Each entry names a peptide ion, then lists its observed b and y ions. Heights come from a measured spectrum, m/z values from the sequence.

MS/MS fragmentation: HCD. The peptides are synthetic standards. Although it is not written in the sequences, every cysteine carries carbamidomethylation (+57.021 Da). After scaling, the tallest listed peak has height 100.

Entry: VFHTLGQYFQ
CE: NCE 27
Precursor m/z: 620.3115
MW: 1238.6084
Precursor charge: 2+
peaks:
147.076   16 y1
247.144   1 b2
294.145   11 y2
384.203   6 b3
392.211   5 b7++
457.208   2 y3
473.743   24 b8++
485.251   5 b4
547.277   10 b9++
598.335   9 b5
655.356   6 b6
783.415   52 b7
946.478   100 b8
993.479   1 y8
1093.547   36 b9
//

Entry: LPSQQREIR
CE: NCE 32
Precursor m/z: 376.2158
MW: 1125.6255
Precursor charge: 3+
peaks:
175.119   20 y1
211.144   1 b2
287.177   1 y4++
288.203   33 y2
351.206   3 y5++
415.236   9 y6++
417.246   3 y3
420.222   1 b7++
426.235   1 b4
458.752   91 y7++
476.764   1 b8++
507.278   100 y8++
701.405   1 y5
839.437   3 b7
916.496   1 y7
//

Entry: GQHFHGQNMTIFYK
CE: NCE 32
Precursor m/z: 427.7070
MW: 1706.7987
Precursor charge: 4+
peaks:
147.113   41 y1
186.087   14 b2
229.126   3 y3++
285.668   3 y4++
310.176   46 y2
323.146   9 b3
380.166   3 b10+++
396.680   23 b7++
453.702   100 b8++
457.245   49 y3
470.215   6 b4
519.222   10 b9++
569.746   6 b10++
570.329   22 y4
607.274   7 b5
664.295   7 b6
671.376   14 y5
792.354   5 b7
906.397   6 b8
//

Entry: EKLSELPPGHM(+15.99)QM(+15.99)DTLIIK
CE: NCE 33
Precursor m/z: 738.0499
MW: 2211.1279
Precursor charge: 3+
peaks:
147.113   47 y1
258.145   26 b2
260.197   46 y2
371.229   37 b3
373.281   12 y3
458.261   5 b4
587.413   9 y5
700.388   17 b6
708.355   14 y12++
756.881   100 y13++
813.423   9 y14++
921.460   13 y16++
1415.702   9 y12
//

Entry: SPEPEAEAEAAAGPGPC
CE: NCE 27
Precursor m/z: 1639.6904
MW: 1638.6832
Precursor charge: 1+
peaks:
276.101   18 y2
333.123   4 y3
430.175   63 y4
487.197   70 y5
540.230   11 b5
558.234   25 y6
611.267   15 b6
629.271   24 y7
700.308   17 y8
740.310   21 b7
811.347   21 b8
829.351   10 y9
900.388   8 y10
940.389   45 b9
1011.427   58 b10
1082.464   99 b11
1153.501   100 b12
1210.522   76 b13
1326.563   21 y14
1364.596   16 b15
//